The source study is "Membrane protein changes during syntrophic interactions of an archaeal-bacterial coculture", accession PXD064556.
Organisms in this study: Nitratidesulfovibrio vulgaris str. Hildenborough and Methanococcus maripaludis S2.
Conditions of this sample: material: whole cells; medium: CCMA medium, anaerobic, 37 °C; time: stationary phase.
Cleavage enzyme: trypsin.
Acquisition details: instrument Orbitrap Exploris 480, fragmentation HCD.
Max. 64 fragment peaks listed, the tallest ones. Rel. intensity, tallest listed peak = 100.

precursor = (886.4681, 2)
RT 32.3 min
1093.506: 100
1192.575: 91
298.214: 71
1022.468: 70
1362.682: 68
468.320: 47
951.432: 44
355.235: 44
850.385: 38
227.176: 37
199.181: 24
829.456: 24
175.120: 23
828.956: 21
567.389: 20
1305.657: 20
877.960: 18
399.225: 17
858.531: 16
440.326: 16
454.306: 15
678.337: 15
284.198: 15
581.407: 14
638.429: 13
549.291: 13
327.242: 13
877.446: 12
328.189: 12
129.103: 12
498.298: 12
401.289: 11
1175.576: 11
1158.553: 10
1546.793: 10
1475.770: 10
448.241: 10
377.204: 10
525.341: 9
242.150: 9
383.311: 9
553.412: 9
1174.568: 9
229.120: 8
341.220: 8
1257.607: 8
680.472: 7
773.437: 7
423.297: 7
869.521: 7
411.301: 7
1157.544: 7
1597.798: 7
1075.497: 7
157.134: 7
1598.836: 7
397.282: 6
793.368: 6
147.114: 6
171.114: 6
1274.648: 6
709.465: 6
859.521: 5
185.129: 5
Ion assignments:
829.46: y15 2+ M+1
175.12: y1
828.96: y15 2+
877.96: precursor-NH3 2+
399.23: b4
877.45: precursor-H2O 2+
328.19: b3
498.30: b5
1175.58: y10
1158.55: y10-NH3
229.12: b2
1257.61: y11-NH3
1157.54: y10-H2O
1597.80: b15
1274.65: y11
Putative peptide: DLVAVVGEEALTERDR [highly likely]
Mods: none
Molecular formula: C74H126N22O28
Share of listed intensity explained: 16%
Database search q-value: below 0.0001
Observed mass: 1770.922 Da
Order not fixed by the main ion series: G7-D15
Probably co-isolated: LIAIGIVAATGDETATEK/2 at m/z 886.99, with y1 147.11, b2 227.18, b3 298.21, y3 377.20, b4 411.30, y4 448.24, b5 468.32, y5 549.29, b6 581.41, y6 678.34, b7 680.47, y7 793.37, y8 850.39, y9 951.43, y10 1022.47, y11 1093.51, y12 1192.58, y13 1305.66, y14 1362.68, y15 1475.77